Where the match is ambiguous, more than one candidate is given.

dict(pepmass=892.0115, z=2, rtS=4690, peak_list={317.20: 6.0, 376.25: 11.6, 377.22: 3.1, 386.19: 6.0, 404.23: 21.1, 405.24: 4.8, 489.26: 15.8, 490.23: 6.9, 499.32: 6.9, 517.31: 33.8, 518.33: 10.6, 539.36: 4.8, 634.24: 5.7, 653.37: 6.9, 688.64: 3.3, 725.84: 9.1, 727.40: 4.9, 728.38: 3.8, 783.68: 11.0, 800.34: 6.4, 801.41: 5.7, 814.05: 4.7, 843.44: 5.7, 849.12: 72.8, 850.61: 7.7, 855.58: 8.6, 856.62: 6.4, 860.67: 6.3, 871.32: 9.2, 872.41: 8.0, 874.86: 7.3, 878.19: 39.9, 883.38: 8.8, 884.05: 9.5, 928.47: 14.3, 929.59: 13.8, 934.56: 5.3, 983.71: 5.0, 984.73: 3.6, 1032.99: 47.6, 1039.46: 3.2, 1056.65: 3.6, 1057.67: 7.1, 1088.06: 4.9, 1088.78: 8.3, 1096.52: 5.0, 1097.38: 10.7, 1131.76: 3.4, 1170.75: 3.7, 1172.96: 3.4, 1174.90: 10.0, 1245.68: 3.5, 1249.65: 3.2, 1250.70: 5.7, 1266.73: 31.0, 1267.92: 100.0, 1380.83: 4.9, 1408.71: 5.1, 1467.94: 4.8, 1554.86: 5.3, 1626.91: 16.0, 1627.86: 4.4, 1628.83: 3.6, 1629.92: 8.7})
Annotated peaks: {"539.36": "y2", "653.37": "y3", "800.34": "y4", "871.32": "y5", "928.47": "y6", "1056.65": "y7", "1266.73": "y9", "317.20": "b1", "404.23": "b2", "517.31": "b3", "727.40": "b5", "855.58": "b6", "1039.46": "y7-NH3", "1249.65": "y9-NH3", "386.19": "b2-H2O", "499.32": "b3-H2O", "489.26": "a3", "376.25": "y1 or a2", "405.24": "b2 13C", "518.33": "b3 13C"}
Top candidate: [+229.1629]-SSIPLQGAFNYK[+229.1629] (0.99)
PTMs: a TMT 6/10/11-plex tag on the N-terminus and a TMT 6/10/11-plex tag on K12; Precursor error: +0.2 ppm; Explained intensity: 29%; Backbone bonds with an ion: 9 of 11; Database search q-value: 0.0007; Source protein: Prolactin-inducible protein (PIP, P12273); Position in protein: 74-85; Species: Homo sapiens; Measured neutral mass: 1782.008 Da; Order not fixed by the main ion series: P4-L5, Y11-K12

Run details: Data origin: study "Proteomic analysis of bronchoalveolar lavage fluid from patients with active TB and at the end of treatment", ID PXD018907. Sample source (organism): Homo sapiens. The sample was digested using trypsin. Fragmentation by CID; spectra measured on Orbitrap Fusion Lumos. Fragment masses are of low resolution, good to about 0.5 m/z.